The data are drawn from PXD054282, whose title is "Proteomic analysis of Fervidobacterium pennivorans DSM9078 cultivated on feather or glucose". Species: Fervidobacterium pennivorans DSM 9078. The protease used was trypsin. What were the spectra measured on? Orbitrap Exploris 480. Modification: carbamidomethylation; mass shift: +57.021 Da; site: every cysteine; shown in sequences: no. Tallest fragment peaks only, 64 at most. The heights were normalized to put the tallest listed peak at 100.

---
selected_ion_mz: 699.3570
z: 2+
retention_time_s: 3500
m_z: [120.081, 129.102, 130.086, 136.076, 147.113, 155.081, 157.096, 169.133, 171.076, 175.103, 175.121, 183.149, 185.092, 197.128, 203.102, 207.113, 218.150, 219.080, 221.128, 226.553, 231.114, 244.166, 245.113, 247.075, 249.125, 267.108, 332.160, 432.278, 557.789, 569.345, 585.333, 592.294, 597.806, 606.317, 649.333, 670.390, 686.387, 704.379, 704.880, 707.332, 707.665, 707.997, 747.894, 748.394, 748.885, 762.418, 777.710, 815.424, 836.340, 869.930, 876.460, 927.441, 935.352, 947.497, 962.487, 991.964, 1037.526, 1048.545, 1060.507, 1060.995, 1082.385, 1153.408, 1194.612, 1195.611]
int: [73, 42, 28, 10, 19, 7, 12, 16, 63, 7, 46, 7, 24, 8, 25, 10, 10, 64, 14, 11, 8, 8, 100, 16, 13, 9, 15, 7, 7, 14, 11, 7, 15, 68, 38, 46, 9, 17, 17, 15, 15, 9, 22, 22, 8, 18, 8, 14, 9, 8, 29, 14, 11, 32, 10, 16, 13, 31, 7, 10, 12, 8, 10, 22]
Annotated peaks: imm(F) at 120.08, y1-18 at 129.10, y1-17 at 130.09, y1 at 147.11, b2-18 at 185.09, b2 at 203.10, y2 at 218.15, b3-18 at 332.16, y4 at 432.28, y6 at 649.33, y7 at 762.42, y8 at 876.46, y9 at 947.50, y10 at 1048.55, y11 at 1195.61
Peptide: TTFTANLGCTLAK
Conf.: 99%
Not ruled out: none found
Modifications: only the fixed ones; Elemental formula: C60H100N16O20S; Matched intensity: 32%; Cleavages seen: 9 of 12; Source protein: Septum site-determining protein MinD (Ferpe_2036, H9UEZ0); Protein positions: 19-31; Protein's organism: Fervidobacterium pennivorans